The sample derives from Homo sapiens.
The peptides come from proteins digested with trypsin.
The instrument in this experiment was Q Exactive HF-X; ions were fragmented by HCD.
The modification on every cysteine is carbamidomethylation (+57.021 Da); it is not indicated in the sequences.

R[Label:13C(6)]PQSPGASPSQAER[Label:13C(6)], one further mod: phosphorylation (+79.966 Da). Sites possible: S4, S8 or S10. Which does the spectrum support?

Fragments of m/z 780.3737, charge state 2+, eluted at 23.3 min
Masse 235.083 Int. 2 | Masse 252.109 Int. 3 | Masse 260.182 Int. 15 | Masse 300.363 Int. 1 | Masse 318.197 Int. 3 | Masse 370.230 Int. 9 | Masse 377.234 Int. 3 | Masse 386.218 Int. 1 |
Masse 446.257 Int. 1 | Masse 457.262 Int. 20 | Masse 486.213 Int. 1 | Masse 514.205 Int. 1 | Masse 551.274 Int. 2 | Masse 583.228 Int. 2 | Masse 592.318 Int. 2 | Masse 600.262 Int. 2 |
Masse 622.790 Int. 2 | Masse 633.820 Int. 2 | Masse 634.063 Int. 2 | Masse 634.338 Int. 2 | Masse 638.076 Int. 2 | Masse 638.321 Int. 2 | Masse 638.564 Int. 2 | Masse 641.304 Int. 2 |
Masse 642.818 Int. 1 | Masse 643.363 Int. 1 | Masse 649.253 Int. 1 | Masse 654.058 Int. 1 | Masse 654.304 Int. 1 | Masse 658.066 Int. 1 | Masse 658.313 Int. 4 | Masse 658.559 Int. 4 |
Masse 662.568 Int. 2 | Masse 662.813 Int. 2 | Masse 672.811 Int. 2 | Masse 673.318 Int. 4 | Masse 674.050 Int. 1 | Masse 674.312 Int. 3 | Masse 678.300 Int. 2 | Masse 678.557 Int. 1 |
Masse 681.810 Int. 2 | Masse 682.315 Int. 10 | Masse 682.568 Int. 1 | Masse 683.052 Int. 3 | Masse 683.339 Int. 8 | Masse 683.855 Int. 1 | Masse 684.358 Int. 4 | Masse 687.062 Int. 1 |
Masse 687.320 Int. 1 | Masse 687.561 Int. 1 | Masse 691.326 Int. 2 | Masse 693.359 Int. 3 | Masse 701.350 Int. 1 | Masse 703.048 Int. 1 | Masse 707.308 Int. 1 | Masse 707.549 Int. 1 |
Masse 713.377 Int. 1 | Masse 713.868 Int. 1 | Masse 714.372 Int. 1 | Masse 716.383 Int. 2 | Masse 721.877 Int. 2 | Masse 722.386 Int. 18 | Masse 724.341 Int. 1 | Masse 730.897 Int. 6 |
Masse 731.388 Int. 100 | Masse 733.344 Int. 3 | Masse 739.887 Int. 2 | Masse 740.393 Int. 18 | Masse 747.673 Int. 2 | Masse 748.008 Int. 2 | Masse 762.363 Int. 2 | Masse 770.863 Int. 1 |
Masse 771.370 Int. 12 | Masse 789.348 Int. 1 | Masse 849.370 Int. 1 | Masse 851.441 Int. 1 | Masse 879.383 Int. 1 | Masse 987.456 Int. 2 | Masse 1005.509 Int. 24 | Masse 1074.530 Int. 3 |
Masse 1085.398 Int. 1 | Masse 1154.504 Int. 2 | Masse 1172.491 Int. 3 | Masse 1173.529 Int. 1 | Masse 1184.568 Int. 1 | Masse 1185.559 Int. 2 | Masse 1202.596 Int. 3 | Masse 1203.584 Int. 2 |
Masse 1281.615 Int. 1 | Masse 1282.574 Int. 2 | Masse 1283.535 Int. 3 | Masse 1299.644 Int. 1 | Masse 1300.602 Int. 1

With the modification on S4 there is a fit to y8+ at 851.441 and y10+ at 1005.509; with it on S8 there is not. Fits S4, not S10: y6+ at 693.359, y8+ at 851.441 and y10+ at 1005.509. The answer is S4, corresponding to R[Label:13C(6)]PQS[Phospho]PGASPSQAER[Label:13C(6)].

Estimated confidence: 99%
Marked peaks: {"260.182": "b2+", "370.230": "b3-H2O+", "457.262": "b4-H3PO4+", "693.359": "y6+", "731.388": "prec-H3PO4++", "771.370": "prec-H2O++", "849.370": "b8-H2O+", "851.441": "y8+", "1005.509": "y10+", "1074.530": "y11-H3PO4+", "1154.504": "y11-H2O+", "1172.491": "y11+", "1202.596": "y12-H3PO4+", "1281.615": "b13-H3PO4+", "1282.574": "y12-H2O+", "1283.535": "y12-NH3+", "1299.644": "y13-H3PO4+"}